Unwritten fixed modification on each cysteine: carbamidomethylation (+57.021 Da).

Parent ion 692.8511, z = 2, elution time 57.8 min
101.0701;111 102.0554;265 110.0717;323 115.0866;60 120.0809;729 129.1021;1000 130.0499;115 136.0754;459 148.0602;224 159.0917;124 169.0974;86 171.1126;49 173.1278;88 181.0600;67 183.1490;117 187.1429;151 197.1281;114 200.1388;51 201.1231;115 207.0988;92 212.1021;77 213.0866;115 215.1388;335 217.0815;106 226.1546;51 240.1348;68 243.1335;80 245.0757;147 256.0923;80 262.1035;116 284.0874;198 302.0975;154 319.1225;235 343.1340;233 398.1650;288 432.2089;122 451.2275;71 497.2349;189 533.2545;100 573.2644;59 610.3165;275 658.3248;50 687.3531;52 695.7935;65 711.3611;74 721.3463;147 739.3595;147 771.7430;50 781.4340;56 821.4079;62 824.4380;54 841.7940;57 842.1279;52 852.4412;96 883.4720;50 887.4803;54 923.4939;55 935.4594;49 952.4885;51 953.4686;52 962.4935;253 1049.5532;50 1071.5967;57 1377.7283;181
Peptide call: ELPDGQVITIGNE
How sure: near certain
Next best: nothing close
Modifications: none
Precursor error: -0.4 ppm
Backbone bonds with an ion: 7 of 12
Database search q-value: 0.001
Residues the ladder does not order: E1-L2, P3-V7
Peak identities: 101.0701: immonium Q, 102.0554: a1, 130.0499: y1-H2O, 148.0602: y1, 215.1388: a2, 243.1335: b2, 245.0757: y2-NH3, 262.1035: y2, 302.0975: y3-NH3, 319.1225: y3, 398.1650: int. PDGQ, 432.2089: y4, 497.2349: int. PDGQV, 533.2545: y5, 610.3165: int. PDGQVI, 711.3611: a7, 721.3463: b7-H2O, 739.3595: b7, 852.4412: b8, 1049.5532: b10-NH3

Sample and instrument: Taxon: Mus musculus. The spectra come from peptides that were not subjected to protease digestion. Spectrometer: Q Exactive.